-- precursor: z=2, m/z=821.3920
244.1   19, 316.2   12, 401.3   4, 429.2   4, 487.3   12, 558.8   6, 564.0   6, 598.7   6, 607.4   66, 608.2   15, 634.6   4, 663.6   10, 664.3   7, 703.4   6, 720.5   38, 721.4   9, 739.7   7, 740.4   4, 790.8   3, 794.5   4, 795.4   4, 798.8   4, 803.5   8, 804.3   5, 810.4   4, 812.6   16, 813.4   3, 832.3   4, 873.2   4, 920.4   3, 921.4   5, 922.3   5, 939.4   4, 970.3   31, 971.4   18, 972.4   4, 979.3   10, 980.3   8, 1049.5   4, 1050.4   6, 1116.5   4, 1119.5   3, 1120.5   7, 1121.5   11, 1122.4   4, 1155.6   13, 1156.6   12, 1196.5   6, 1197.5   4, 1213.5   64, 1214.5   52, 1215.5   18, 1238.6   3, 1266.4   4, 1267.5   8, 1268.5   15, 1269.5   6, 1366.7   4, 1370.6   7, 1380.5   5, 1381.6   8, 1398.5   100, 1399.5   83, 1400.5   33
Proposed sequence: SDLLPHFETDAGDPK
Match confidence: 99%
PTMs: none
Calculated mass: 1640.7682 Da
Intensity explained: 65%
Source protein: NAD-dependent epimerase/dehydratase domain-containing protein (KP509_11G048000, A0A8T2TU57)
Position in protein: 190-204
Measured neutral mass: 1640.769 Da
Order not fixed by the main ion series: S1-D2, T9-D10, A11-D13, P14-K15
Annotated peaks: b13 = 1398.5; b13 13C = 1399.5; y11^2+ = 607.4; y11 = 1213.5; y11 13C = 1214.5; y13^2+ = 720.5; y2 = 244.1; prec-H2O^2+ = 812.6; b10 = 1155.6; b3 = 316.2; y5 = 487.3; b10 13C = 1156.6; y9 = 979.3; b13-NH3 = 1381.6; a13 = 1370.6; y11-NH3 = 1196.5; y7 = 703.4; y10^2+ = 558.8; b8-H2O = 921.4; b8 = 939.4; y10 = 1116.5; b7 = 810.4; y11-NH3 13C = 1197.5; b4 = 429.2; a4 = 401.3

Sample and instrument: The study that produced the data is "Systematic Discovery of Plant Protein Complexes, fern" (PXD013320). The sample derives from Ceratopteris richardii. Recorded for this sample: run type: fraction series; material: frond extract; extract: native extract, size exclusion chromatography. Enzyme used for proteolysis: trypsin. These spectra were measured on Orbitrap Fusion. Fragment tolerance: 0.5 m/z.